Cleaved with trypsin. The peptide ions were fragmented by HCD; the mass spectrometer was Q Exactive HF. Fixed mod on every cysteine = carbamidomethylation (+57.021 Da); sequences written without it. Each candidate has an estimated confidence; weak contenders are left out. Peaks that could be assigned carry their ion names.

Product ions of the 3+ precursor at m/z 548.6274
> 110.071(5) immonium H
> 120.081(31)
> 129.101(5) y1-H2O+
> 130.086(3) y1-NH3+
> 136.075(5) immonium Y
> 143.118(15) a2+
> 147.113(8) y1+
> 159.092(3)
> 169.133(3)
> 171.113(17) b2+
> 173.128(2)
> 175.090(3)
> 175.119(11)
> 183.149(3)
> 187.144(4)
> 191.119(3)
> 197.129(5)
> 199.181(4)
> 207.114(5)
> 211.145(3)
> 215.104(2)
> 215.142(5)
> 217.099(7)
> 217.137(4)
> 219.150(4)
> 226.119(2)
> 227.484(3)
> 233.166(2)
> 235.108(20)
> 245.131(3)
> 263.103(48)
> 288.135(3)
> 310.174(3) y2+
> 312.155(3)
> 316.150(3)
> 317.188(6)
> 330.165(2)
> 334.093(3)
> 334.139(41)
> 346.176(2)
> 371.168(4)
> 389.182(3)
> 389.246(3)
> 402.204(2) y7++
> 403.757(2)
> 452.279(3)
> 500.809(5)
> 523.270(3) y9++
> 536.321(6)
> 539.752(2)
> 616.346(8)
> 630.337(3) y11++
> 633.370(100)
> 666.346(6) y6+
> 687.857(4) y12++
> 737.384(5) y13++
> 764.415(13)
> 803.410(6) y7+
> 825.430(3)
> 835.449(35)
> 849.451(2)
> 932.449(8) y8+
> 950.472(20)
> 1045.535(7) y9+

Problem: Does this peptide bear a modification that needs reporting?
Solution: None to report.

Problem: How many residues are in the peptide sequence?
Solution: 15 residues.

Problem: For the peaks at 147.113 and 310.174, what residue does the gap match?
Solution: Subtraction gives 163.061, which matches the residue mass of tyrosine (Y) (163.063).

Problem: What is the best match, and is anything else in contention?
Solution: VAVDTLIEHGLDAYK (0.99)
Apparently also in the isolation window: FDAMPFTLR (2+, m/z 549.28): 175.119 -> y1+; 263.103 -> b2+; 334.139 -> b3+; 536.321 -> y4+; 633.370 -> y5+; 764.415 -> y6+; 835.449 -> y7+; 950.472 -> y8+